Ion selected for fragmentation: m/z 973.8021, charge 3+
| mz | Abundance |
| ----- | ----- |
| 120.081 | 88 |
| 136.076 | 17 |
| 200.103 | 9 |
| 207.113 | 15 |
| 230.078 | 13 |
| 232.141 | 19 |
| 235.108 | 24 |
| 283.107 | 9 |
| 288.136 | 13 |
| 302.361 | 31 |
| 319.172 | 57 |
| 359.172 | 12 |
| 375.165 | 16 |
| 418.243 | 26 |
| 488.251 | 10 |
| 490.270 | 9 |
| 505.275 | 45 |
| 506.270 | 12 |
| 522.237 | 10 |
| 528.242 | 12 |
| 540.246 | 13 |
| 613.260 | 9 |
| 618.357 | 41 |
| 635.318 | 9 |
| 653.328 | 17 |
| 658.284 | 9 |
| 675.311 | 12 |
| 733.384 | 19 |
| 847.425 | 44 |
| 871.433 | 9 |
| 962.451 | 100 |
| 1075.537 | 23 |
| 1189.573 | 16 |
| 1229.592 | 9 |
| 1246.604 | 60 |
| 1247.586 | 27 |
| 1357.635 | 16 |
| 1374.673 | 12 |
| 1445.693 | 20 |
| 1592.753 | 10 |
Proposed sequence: YAFSALFANDNLFAQGNIDNDLSVSGR, 0.99
Chemical formula: C129H191N35O43
Monoisotopic mass: 2918.3835 Da
Cleavages seen: 18 of 26
From protein: Mitochondrial import receptor subunit TOM40 (TOM40, P23644)
Organism: Saccharomyces cerevisiae
Neutral mass: 2918.384 Da
Order taken from the database: Y1-A2, F3-A5, F7-A8, N9-L12, G26-R27
Marked peaks:
962.451 y9
120.081 F immonium
1246.604 y12
319.172 y3
505.275 y5
847.425 y8
618.357 y6
418.243 y4
235.108 b2
1075.537 y10
1445.693 y14
733.384 y7
232.141 y2
653.328 b6
136.076 Y immonium
1189.573 y11
1357.635 y13-NH3
207.113 a2
230.078 int ND
540.246 b5
1374.673 y13
522.237 b5-H2O
1592.753 y15
488.251 y5-NH3
635.318 b6-H2O
200.103 int AQ
871.433 b8

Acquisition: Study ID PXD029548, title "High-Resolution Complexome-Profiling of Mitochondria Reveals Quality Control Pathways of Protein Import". The sample is from Saccharomyces cerevisiae. The sample: material: isolated mitochondria; extract: digitonin-solubilised protein complexes, blue native gel slice; fraction: gel slice 113. The digesting enzyme was trypsin. The mass spectrometer was Orbitrap Exploris 480.